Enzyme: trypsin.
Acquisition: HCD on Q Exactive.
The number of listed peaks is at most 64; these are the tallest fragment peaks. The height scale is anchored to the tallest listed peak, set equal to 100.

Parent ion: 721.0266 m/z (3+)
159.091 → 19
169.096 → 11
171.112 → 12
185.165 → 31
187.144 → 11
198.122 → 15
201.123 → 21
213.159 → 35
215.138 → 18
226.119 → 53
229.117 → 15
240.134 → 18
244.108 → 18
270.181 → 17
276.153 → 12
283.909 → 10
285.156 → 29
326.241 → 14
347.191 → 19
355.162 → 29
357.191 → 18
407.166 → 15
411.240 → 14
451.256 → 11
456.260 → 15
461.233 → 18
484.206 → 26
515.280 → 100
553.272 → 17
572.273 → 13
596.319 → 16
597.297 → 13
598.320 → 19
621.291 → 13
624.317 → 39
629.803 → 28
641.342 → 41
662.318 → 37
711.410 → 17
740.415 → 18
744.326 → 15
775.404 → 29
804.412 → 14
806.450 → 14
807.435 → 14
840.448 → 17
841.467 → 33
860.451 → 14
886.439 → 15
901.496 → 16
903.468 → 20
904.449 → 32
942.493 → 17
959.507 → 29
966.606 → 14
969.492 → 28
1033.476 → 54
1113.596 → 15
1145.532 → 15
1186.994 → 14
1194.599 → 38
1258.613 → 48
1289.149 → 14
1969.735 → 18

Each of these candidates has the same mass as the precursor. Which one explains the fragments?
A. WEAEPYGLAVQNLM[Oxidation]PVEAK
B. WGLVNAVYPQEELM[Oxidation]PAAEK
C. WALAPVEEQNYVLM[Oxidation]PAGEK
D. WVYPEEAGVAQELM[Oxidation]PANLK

B fits best.

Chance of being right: 99%
Assigned peaks: y2 at 276.153 | y3 at 347.191 | y5 at 515.280 | y6 at 662.318 | y7 at 775.404 | y8 at 904.449 | y9 at 1033.476 | y11 at 1258.613 | y11++ at 629.803 | b2 at 244.108 | b3 at 357.191 | b4 at 456.260 | b6 at 641.342 | b7 at 740.415 | b8 at 903.468 | y6-CH4SO at 598.320 | y8-CH4SO at 840.448 | y9-CH4SO at 969.492 | y10-H2O++ at 572.273 | y11-CH4SO at 1194.599 | y11-NH3++ at 621.291 | b5-NH3 at 553.272 | b6-NH3 at 624.317 | b8-NH3 at 886.439 | internal PA at 169.096 | internal GL at 171.112 | internal LV-CO at 185.165 | internal PQ-CO at 198.122 | internal LV at 213.159 | internal PQ at 226.119 | internal PAA at 240.134 | internal GLV at 270.181 | internal VNA at 285.156 | internal PQE at 355.162 | internal PQEE at 484.206 | internal PQEELM[Oxidation] at 744.326 | W immonium at 159.091